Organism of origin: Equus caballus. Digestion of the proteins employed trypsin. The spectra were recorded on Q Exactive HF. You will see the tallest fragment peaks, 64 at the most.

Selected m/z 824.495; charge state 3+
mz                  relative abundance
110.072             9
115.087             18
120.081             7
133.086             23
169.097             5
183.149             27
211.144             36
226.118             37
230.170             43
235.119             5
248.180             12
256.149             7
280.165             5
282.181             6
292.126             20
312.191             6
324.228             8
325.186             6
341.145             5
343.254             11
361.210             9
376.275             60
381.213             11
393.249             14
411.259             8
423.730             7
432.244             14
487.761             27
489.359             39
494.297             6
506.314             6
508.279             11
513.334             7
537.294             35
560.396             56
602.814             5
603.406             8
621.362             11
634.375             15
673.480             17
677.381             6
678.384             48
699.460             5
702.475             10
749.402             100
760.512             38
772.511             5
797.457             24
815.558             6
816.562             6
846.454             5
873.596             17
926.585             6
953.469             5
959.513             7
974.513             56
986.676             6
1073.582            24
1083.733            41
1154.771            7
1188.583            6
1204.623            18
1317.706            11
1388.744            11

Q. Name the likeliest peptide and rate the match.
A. (tmt)-IYQDPQVMLAPLISIALK(tmt)
Conf.: very strong

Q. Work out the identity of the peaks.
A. 749.402 -> b4 | 376.275 -> y1 | 560.396 -> y3 | 974.513 -> b6 | 230.170 -> tag ion | 1083.733 -> y8 | 489.359 -> y2 | 760.512 -> y5 | 226.118 -> PQ internal | 211.144 -> PL internal | 183.149 -> PL-CO internal | 1073.582 -> b7 | 1204.623 -> b8 | 673.480 -> y4 | 873.596 -> y6 | 634.375 -> b3 | 1317.706 -> b9 | 1388.744 -> b10 | 343.254 -> b1 | 324.228 -> PLI internal | 411.259 -> PLIS internal | 1154.771 -> y9 | 282.181 -> LAP internal | 506.314 -> b2 | 325.186 -> PQV internal | 986.676 -> y7 | 169.097 -> AP internal | 846.454 -> b5 | 341.145 -> QDP internal

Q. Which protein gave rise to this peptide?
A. Phosphoglucomutase 1 (PGM1, A0A9L0R332), residues 546 to 563.

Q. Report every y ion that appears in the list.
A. y1, y2, y3, y4, y5, y6, y7, y8 and y9.

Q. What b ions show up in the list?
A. b1, b2, b3, b4, b5, b6, b7, b8, b9 and b10.